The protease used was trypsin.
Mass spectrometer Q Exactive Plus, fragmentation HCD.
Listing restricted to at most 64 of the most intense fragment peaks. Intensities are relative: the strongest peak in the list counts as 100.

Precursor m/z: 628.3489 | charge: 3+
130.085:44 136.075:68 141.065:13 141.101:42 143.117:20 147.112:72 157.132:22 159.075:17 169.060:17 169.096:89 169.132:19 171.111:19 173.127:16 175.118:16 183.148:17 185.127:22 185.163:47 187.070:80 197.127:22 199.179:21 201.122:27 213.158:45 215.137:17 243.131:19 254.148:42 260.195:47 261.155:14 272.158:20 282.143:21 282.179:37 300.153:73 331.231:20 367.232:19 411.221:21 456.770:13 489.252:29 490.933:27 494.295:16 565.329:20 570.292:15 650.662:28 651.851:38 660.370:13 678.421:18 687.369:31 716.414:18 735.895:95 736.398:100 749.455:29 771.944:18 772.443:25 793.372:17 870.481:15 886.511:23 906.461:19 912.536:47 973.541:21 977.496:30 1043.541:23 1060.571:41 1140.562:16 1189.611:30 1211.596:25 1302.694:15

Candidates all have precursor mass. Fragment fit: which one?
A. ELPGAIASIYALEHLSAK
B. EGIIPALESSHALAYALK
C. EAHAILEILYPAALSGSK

Answer: B
In terms of matched b and y ions, the counts are 5 for A, 16 for B and 1 for C.

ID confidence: 0.99
Peak identities: 736.398 -> y(14)^2+ isotope, 735.895 -> y(14)^2+, 169.096 -> PA internal, 187.070 -> b(2), 300.153 -> b(3), 147.112 -> y(1), 136.075 -> imm Y, 260.195 -> y(2), 130.085 -> y(1)-NH3, 141.101 -> PA-CO internal, 1060.571 -> y(10), 651.851 -> y(12)^2+, 282.179 -> IPA internal, 687.369 -> y(13)^2+, 1189.611 -> y(11), 749.455 -> y(7), 1043.541 -> y(10)-NH3, 886.511 -> y(8), 185.127 -> AL internal, 157.132 -> AL-CO internal, 973.541 -> y(9), 411.221 -> PALE internal, 282.143 -> b(3)-H2O, 143.117 -> GI-CO internal, 565.329 -> y(5), 331.231 -> y(3), 272.158 -> a(3), 171.111 -> GI internal, 243.131 -> LE internal, 169.060 -> b(2)-H2O, 215.137 -> LE-CO internal, 159.075 -> a(2), 494.295 -> y(4), 1302.694 -> y(12)